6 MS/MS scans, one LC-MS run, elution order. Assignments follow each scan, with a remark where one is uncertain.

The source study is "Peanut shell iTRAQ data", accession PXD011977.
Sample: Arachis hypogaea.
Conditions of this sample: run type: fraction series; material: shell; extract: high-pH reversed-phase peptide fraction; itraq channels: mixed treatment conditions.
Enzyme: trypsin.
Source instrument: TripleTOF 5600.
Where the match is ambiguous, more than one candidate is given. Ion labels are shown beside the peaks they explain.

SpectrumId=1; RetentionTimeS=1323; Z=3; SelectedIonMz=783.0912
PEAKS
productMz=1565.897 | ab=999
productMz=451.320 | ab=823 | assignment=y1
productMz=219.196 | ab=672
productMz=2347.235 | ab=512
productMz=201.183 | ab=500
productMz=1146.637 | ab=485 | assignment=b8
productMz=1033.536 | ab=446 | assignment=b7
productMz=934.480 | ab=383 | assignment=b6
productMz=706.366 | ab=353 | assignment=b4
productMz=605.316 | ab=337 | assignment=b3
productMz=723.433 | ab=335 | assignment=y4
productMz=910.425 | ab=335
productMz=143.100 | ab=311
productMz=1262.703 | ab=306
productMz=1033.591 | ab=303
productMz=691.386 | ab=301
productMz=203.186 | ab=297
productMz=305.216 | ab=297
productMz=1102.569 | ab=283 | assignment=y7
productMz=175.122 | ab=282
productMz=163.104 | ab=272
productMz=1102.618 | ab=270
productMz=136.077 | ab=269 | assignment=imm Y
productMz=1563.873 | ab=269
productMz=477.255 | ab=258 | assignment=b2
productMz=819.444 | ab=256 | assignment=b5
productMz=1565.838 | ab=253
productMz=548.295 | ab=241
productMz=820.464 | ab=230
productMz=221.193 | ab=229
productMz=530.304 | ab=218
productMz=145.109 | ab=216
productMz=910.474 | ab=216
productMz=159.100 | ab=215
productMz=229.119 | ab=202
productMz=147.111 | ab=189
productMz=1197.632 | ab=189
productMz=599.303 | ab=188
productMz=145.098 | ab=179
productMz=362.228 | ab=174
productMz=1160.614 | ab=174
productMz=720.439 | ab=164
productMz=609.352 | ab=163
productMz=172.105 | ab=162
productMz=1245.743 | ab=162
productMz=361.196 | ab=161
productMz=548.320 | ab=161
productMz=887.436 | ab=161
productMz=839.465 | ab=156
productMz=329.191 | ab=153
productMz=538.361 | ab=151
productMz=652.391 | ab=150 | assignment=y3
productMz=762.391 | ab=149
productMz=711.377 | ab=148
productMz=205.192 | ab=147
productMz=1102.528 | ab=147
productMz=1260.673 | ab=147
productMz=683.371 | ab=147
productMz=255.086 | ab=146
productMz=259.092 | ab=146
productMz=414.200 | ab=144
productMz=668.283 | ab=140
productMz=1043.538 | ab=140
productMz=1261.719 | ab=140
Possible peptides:
1. (+304.21)-N(+0.98)GQTLN(+0.98)VLVTYDANSK(+304.21) (confidence 95%)
Measured neutral mass: 2346.252 Da

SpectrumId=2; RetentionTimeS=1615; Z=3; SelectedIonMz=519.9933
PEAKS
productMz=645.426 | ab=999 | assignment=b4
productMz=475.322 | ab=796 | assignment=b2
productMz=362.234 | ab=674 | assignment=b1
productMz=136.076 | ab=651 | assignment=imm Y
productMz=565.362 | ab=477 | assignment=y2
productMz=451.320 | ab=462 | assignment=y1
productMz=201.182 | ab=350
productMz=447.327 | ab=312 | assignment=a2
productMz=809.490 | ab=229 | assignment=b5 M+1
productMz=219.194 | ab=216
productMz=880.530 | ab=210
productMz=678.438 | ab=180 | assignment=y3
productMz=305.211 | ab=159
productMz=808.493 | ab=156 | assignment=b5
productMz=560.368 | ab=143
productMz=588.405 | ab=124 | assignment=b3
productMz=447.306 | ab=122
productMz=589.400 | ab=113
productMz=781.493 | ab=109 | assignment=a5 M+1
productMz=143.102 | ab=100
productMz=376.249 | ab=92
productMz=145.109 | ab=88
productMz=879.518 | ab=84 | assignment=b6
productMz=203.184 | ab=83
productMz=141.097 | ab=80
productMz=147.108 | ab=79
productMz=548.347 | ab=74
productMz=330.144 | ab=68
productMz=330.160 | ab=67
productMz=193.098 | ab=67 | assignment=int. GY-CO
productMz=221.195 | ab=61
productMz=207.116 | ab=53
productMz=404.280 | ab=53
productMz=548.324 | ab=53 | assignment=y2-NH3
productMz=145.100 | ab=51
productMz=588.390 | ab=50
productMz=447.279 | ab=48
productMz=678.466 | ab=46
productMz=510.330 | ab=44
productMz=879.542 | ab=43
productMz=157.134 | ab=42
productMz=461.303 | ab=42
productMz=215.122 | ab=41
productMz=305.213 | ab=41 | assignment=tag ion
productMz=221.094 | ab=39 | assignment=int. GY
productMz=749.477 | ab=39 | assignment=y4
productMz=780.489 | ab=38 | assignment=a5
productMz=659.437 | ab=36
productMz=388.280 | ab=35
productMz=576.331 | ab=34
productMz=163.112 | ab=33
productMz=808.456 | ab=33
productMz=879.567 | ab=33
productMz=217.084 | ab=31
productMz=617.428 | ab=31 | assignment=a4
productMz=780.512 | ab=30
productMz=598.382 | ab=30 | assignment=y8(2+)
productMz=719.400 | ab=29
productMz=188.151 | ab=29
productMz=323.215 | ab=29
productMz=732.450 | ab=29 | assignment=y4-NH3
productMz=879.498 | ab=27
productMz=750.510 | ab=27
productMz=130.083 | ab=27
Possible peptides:
1. (+304.21)-GIIGYALNK(+304.21) isolated at M+1 (confidence 99%)
Measured neutral mass: 1556.958 Da (M+1 peak)

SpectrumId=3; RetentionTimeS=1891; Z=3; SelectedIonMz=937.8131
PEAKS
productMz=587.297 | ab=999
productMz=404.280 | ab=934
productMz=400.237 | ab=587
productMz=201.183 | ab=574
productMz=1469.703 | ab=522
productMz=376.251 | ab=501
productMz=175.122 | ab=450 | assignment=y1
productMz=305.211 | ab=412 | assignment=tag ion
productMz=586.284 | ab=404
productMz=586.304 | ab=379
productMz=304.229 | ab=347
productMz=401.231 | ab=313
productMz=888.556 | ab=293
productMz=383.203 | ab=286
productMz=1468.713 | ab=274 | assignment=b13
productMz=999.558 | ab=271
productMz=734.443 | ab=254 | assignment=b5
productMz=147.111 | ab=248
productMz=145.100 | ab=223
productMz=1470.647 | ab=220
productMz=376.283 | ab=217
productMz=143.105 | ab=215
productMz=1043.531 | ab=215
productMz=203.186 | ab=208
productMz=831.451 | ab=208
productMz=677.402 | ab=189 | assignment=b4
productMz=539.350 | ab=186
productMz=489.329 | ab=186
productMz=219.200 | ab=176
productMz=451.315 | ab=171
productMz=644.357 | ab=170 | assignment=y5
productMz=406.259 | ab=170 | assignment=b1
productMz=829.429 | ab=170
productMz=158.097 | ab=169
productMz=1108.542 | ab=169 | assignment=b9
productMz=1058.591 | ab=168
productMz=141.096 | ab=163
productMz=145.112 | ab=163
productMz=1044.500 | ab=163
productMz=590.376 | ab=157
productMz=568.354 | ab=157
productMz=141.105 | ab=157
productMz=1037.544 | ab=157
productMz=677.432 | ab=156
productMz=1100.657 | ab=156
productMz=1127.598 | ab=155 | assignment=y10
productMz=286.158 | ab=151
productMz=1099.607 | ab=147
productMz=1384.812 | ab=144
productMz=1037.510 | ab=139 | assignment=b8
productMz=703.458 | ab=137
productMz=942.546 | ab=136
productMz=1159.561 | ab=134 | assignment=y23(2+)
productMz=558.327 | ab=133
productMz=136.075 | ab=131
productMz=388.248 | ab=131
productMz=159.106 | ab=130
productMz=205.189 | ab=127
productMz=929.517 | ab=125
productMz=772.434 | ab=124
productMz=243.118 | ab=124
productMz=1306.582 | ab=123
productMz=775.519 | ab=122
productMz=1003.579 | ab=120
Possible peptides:
1. (+304.21)-TSALGMGDAVSSSSQQGGLQSPWVR isolated at M+1 (confidence 65%)
Measured neutral mass: 2810.417 Da (M+1 peak)

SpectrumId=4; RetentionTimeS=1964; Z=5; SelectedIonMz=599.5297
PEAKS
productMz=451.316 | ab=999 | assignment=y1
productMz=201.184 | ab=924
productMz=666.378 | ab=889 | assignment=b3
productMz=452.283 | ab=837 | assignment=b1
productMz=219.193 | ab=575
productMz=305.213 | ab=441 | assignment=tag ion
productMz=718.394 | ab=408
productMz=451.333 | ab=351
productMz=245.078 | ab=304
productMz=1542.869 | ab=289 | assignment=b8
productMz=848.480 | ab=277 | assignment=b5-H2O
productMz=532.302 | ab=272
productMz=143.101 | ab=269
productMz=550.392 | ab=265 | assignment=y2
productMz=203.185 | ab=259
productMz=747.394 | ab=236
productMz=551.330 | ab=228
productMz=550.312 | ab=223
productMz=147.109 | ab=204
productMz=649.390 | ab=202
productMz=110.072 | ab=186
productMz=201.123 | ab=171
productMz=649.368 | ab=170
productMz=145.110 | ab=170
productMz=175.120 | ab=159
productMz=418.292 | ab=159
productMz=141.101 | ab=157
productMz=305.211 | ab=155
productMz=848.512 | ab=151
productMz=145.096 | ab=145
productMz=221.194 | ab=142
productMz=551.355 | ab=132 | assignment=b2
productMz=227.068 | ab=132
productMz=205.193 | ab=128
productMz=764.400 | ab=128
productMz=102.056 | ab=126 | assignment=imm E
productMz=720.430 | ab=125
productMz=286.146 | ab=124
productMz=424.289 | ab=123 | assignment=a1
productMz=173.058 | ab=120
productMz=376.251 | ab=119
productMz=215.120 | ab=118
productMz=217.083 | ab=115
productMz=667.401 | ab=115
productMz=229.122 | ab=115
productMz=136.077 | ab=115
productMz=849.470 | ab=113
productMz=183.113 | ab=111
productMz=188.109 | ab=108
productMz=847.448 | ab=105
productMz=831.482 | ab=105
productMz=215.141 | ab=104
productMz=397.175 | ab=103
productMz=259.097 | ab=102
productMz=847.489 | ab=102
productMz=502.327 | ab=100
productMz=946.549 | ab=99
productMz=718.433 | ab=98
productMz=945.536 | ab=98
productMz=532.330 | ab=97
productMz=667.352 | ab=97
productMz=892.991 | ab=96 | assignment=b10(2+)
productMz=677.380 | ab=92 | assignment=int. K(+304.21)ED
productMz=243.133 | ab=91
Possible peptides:
1. (+304.21)-FVDISK(+304.21)EDLELGDEDEVK(+304.21) isolated at M+1 (confidence 90%)
Measured neutral mass: 2992.612 Da (M+1 peak)

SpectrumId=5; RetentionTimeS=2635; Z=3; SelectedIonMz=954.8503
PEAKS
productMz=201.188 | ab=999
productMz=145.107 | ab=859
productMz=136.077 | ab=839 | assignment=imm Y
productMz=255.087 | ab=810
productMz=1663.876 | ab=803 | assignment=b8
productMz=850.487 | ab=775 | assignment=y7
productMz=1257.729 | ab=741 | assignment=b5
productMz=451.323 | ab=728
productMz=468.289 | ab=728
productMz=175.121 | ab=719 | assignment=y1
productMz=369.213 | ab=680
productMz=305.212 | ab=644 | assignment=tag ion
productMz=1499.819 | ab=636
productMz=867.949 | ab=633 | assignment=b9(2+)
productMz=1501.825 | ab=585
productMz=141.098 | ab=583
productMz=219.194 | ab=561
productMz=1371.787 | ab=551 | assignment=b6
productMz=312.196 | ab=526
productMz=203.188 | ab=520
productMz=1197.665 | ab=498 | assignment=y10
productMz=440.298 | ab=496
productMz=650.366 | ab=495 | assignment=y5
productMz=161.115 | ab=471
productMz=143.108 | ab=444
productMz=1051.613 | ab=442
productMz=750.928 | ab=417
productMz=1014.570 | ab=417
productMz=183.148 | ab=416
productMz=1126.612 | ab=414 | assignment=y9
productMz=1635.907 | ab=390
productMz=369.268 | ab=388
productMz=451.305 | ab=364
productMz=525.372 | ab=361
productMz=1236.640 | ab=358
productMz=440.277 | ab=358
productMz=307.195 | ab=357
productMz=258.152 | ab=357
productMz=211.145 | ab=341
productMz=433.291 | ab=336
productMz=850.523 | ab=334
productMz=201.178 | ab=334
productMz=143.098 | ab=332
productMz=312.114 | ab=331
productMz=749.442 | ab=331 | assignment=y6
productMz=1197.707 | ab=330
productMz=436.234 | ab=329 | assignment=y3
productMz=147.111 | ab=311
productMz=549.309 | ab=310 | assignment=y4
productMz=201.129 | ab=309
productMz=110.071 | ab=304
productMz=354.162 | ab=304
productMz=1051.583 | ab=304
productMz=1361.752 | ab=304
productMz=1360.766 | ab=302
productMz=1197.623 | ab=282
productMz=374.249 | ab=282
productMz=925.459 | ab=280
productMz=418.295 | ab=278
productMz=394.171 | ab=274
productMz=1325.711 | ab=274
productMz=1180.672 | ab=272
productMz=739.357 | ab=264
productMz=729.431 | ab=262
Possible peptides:
1. (+304.21)-K(+304.21)LYEDNEYALYTVTLFNR isolated at M+2 (confidence 95%)
Measured neutral mass: 2861.529 Da (M+2 peak)

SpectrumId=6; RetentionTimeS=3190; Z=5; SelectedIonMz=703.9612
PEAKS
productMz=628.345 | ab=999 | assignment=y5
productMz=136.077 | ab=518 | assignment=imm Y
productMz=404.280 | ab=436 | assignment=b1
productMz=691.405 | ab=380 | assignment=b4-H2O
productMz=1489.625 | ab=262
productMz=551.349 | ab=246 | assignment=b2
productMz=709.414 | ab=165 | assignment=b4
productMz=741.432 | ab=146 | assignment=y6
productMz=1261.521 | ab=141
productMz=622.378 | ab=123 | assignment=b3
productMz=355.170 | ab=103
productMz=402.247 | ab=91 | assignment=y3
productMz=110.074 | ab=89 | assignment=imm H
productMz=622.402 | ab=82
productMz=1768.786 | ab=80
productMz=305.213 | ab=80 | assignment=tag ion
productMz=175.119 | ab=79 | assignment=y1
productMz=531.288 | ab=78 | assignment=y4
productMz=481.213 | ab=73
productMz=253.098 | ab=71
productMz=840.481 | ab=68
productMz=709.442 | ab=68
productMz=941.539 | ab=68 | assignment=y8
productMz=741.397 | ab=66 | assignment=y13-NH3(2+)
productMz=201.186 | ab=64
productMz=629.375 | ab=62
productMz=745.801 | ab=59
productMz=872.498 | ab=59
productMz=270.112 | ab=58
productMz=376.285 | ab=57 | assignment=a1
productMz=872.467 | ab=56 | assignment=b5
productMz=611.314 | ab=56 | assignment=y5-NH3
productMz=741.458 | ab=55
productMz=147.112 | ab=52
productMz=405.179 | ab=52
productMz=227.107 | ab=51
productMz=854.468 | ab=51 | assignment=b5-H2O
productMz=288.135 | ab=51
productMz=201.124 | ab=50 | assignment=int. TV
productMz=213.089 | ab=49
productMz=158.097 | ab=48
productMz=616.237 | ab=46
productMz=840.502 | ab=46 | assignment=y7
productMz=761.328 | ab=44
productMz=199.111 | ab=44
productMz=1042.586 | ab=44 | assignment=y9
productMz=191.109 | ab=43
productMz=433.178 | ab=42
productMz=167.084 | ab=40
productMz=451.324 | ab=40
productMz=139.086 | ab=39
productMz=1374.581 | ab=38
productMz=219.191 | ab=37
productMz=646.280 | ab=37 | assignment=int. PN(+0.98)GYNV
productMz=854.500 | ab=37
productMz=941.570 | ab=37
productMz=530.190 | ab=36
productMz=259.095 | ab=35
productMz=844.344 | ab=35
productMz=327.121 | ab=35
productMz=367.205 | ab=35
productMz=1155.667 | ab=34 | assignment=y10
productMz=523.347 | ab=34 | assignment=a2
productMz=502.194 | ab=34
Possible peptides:
1. (+304.21)-VFASYPN(+0.98)GYNVDFTHDIDLTTVLPEQVR (confidence 65%)
2. (+304.21)-VFASYPNGYNVDFTHDIDLTTVLPEQVR isolated at M+1 (confidence 15%)
3. (+304.21)-VFASYPNGYN(+0.98)VDFTHDIDLTTVLPEQVR (confidence 10%)
Measured neutral mass: 3514.770 Da